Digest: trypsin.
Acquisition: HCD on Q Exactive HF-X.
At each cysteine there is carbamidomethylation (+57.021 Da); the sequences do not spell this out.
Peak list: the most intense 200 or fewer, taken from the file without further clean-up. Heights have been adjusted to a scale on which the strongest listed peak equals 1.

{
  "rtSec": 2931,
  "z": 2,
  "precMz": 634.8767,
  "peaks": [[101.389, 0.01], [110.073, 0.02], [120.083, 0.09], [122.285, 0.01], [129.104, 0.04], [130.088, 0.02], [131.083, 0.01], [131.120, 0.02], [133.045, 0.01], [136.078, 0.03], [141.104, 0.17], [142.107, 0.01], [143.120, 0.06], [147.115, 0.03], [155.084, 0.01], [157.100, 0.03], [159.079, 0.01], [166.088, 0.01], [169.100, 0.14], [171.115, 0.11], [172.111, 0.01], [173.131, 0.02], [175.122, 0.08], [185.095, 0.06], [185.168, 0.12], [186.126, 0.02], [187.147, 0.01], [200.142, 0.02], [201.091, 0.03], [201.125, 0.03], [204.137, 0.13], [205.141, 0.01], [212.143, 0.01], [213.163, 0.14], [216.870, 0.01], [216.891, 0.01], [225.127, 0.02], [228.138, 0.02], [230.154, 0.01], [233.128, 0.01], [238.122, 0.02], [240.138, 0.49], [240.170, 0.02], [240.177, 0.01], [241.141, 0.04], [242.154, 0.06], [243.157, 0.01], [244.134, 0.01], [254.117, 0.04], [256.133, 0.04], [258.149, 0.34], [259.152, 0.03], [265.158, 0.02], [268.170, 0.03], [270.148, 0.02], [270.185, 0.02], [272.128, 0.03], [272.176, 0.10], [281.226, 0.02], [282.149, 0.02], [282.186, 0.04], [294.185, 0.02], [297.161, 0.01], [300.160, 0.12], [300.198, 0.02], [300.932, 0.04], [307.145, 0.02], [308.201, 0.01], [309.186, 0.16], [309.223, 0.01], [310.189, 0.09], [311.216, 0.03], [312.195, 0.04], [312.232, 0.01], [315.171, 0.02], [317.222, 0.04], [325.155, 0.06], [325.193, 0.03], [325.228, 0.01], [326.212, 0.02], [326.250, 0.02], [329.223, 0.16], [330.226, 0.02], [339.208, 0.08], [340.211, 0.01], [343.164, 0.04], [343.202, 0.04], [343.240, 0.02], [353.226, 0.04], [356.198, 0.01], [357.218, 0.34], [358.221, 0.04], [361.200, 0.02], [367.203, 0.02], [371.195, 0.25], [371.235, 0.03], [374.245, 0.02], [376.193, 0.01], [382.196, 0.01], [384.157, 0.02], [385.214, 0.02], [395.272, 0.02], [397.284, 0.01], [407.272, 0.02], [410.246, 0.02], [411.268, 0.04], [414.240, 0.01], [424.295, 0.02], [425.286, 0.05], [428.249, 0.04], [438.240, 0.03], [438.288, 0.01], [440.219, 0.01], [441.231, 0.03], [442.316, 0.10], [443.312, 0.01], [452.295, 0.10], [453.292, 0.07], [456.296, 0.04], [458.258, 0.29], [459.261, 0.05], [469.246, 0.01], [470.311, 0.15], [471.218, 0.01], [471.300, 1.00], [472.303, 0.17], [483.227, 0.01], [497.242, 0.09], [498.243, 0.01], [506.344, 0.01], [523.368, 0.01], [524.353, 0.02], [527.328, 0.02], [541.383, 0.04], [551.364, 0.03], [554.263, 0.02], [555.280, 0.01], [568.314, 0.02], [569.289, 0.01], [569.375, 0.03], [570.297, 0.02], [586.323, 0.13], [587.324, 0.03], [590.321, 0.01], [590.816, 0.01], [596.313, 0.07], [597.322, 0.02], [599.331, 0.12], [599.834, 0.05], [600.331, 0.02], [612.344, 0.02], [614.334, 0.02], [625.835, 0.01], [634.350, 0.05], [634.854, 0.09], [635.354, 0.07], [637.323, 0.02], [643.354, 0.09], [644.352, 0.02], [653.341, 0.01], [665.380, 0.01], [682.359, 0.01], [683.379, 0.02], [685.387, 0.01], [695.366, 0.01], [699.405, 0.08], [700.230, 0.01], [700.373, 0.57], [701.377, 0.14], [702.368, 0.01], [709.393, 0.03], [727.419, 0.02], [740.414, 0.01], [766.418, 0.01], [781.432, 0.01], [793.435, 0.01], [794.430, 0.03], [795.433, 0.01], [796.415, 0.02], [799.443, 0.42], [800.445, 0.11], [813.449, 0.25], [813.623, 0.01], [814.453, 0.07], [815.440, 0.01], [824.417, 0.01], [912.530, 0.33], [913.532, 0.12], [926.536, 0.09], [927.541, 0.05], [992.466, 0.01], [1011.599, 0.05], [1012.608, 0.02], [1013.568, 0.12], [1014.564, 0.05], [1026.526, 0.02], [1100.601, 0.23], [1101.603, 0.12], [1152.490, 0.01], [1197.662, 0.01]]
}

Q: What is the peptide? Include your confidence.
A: GSLVLVGGDPGIGK, 0.99

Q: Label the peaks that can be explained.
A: 471.300 [y5]; 700.373 [y8]; 240.138 [b3-H2O]; 799.443 [y9]; 357.218 [b4]; 258.149 [b3]; 912.530 [y10]; 472.303 [y5 M+1]; 329.223 [a4]; 701.377 [y8 M+1]; 213.163 [internal LV]; 586.323 [y6]; 204.137 [y2]; 185.168 [internal LV-CO]; 913.532 [y10 M+1]; 800.445 [y9 M+1]; 171.115 [internal GI]; 452.295 [b5-H2O]; 643.354 [y7]; 339.208 [b4-H2O]; 143.120 [internal GI-CO]; 1011.599 [y11]; 358.221 [b4 M+1]; 241.141 [b3-H2O M+1]; 129.104 [y1-H2O]; 541.383 [a6]; 317.222 [y3]; 268.170 [internal PGI]; 325.193 [internal PGIG]; 201.125 [internal SL]; 551.364 [b6-H2O]; 157.100 [internal VG]; 259.152 [b3 M+1]; 569.375 [b6]; 147.115 [y1]; 587.324 [y6 M+1]; 568.314 [y6-H2O]; 374.245 [y4]; 228.138 [internal GIG]; 173.131 [internal SL-CO]; 186.126 [y2-H2O]; 270.185 [internal LVG]; 326.250 [internal LVL]; 644.352 [y7 M+1]; 330.226 [a4 M+1]; 1012.608 [y11 M+1]; 130.088 [y1-NH3]; 300.198 [y3-NH3]; 155.084 [internal PG]; 682.359 [y8-H2O]; 230.154 [a3]; 781.432 [y9-H2O]; 312.232 [internal VLV]; 205.141 [y2 M+1]; 340.211 [b4-H2O M+1]

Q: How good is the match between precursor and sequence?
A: Theory gives m/z 634.8641; the error is then +19.9 ppm.

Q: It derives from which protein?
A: DNA repair protein RadA (radA, A0A1D2KGY7, Brochothrix thermosphacta), residues 93 to 106.